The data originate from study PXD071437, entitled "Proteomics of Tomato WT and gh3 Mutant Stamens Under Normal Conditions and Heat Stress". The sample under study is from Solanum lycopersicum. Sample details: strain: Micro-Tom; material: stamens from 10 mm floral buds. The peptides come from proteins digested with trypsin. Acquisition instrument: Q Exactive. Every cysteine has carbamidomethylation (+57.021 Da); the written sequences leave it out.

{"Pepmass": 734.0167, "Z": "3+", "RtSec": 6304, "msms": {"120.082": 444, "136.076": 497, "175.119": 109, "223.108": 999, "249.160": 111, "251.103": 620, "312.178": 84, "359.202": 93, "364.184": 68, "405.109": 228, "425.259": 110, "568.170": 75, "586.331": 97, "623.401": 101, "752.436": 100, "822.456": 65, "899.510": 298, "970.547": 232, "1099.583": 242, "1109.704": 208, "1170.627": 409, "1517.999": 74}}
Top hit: SYLYCEDVAEAFEVVLHR
Estimated confidence: very high, 99%
PTMs: only the fixed ones; Chemical formula: C99H146N24O31S; Calculated monoisotopic mass: 2199.0307 Da; From protein: UDP-glucose 4,6-dehydratase (A0A3Q7HE62); Location: 224-241; Order taken from the database: S1-Y2, Y4-V8
Fragment matches: imm. F at 120.08, imm. Y at 136.08, y1 at 175.12, a2 at 223.11, b2 at 251.10, y2 at 312.18, b3 at 364.18, internal CED at 405.11, y3 at 425.26, internal YCED at 568.17, y5 at 623.40, y6 at 752.44, y7 at 899.51, y8 at 970.55, y9 at 1099.58, y10 at 1170.63